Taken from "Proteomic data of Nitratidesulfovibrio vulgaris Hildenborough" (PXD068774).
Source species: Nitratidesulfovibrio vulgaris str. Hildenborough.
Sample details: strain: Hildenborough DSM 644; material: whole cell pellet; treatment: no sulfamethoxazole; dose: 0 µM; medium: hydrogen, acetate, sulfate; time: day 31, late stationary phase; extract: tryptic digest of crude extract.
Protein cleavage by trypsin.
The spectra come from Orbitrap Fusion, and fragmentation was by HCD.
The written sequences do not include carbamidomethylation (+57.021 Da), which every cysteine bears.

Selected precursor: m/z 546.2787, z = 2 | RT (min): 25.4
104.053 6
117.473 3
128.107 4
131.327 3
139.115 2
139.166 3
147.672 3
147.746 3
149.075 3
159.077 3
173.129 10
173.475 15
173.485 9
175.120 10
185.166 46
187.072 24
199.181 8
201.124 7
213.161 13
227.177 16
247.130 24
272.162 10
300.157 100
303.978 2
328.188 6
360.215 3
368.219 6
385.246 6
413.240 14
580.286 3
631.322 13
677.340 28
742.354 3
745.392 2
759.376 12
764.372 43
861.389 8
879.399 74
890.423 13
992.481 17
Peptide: VLDSPNYQR (prob. 99%)
Modified residues: none | Intensity explained: 43% | Backbone bonds with an ion: 6 of 8 | Protein's organism: Nitratidesulfovibrio vulgaris | Residues the ladder does not order: N6-Q8
Marked peaks: 175.120 (y1); 185.166 (a2); 213.161 (b2); 328.188 (b3); 580.286 (y4); 677.340 (y5); 764.372 (y6); 861.389 (y7-18); 879.399 (y7); 992.481 (y8)